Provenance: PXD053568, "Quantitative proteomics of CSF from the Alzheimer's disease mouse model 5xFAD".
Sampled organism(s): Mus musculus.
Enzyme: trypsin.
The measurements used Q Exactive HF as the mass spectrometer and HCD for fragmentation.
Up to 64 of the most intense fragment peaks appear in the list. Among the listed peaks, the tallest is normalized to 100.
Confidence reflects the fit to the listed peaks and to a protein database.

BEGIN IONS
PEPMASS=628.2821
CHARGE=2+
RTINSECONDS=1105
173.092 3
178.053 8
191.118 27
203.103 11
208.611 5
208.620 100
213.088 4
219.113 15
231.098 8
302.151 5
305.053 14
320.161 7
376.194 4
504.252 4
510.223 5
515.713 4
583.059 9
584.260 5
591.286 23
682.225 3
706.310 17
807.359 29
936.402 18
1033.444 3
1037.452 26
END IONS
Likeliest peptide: AFTETDSQSNR
Probability correct: 99%
Mods: none
Molecular formula: C50H78N16O22
Calculated mass: 1254.5477 Da
Precursor error: +1.6 ppm
Matched intensity: 57%
Backbone bonds with an ion: 7 of 10
Organism: Mus musculus
Measured neutral mass: 1254.550 Da
Order not shown by the fragments: A1-F2, S9-R11
Interpreted peaks: {"y3": 376.194, "y4": 504.252, "y5": 591.286, "y6": 706.310, "y7": 807.359, "y8": 936.402, "y9": 1037.452, "b2": 219.113, "b3": 320.161, "y9-H2O++": 510.223, "b3-H2O": 302.151, "a2": 191.118, "TE-CO internal": 203.103, "TE-H2O internal": 213.088, "TE internal": 231.098}